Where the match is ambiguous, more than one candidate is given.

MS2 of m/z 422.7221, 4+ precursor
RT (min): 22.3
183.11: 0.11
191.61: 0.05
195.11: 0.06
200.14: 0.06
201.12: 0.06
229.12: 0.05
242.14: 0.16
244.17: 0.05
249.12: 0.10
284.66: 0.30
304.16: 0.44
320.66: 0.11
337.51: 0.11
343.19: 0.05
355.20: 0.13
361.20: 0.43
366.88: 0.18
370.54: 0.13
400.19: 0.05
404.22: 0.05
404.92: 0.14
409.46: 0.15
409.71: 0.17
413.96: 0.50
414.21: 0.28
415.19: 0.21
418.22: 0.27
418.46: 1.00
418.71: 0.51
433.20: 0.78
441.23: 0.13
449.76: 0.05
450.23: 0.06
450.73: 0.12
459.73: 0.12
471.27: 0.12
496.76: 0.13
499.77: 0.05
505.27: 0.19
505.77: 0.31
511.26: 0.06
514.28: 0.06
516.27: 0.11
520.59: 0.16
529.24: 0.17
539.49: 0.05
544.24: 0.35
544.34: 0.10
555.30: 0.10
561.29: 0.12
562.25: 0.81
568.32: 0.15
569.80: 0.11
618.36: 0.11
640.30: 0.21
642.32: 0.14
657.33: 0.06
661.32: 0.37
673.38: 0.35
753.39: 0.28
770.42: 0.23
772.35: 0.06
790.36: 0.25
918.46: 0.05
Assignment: KRNEELKEVEEER (prob. 0.99)
Modifications: none | Formula: C69H118N22O27 | Precursor mass error: +3.3 ppm | Matched intensity: 62% | Organism: Homo sapiens | Observed mass: 1686.859 Da | Order not shown by the fragments: R2-E5, E12-R13
Annotation: [(304.16, "y2+"), (433.20, "y3+"), (562.25, "y4+"), (661.32, "y5+"), (790.36, "y6+"), (918.46, "y7+"), (459.73, "y7++"), (516.27, "y8++"), (520.59, "y12+++"), (657.33, "b5+"), (770.42, "b6+"), (449.76, "b7++"), (514.28, "b8++"), (343.19, "b8+++"), (415.19, "y3-H2O+"), (544.24, "y4-H2O+"), (772.35, "y6-H2O+"), (450.73, "y7-H2O++"), (191.61, "b3-NH3++"), (511.26, "b4-NH3+"), (640.30, "b5-NH3+"), (320.66, "b5-NH3++"), (753.39, "b6-NH3+"), (505.27, "b8-H2O++"), (505.77, "b8-NH3++"), (555.30, "b9-NH3++"), (418.22, "prec-H2O++++"), (418.46, "prec-NH3++++"), (201.12, "int(EV-CO)"), (229.12, "int(EV)"), (529.24, "int(RNEE)"), (418.71, "prec-NH3++++ M+1")]

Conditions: Sample from Homo sapiens. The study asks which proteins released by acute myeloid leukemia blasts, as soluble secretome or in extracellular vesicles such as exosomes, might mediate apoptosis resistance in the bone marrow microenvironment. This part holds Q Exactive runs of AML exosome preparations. Experimental condition: material: exosomes (extracellular vesicles) from AML blasts; clinical group: acute myeloid leukemia; method: LC-MS/MS, Q Exactive. Digestion of the proteins employed trypsin. Ion dissociation was performed by HCD.